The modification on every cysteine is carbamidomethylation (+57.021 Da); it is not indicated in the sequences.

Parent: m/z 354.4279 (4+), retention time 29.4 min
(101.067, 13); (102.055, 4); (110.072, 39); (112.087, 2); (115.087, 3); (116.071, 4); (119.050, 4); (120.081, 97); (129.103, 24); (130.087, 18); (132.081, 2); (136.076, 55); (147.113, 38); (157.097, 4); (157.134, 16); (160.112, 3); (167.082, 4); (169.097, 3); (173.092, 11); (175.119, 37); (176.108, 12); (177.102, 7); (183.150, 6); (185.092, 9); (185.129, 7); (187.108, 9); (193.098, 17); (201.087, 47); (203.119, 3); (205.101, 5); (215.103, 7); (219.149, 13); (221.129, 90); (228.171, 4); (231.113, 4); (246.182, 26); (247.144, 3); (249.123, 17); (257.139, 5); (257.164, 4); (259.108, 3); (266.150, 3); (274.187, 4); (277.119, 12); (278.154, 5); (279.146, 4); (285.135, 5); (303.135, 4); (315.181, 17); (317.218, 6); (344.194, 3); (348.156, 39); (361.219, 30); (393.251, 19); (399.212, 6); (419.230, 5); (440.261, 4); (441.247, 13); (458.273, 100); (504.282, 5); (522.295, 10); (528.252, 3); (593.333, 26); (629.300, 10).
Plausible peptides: {"AGYPIHFTESHR": "weak", "FTYSSDGTNPVVK": "very weak"}
The evidence is split between these peptides.
Peak labels for the leading candidate: {"imm F": 120.081, "imm Y": 136.076, "imm H": 110.072, "y1+": 175.119, "y5+": 629.300, "y3+": 399.212, "imm E": 102.055, "y4+": 528.252, "imm R-NH3": 112.087}

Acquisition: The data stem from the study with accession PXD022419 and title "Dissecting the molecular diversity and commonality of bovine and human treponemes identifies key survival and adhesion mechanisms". Conditions of this sample: material: cell pellet. Digestion protease: trypsin. Which instrument? Q Exactive.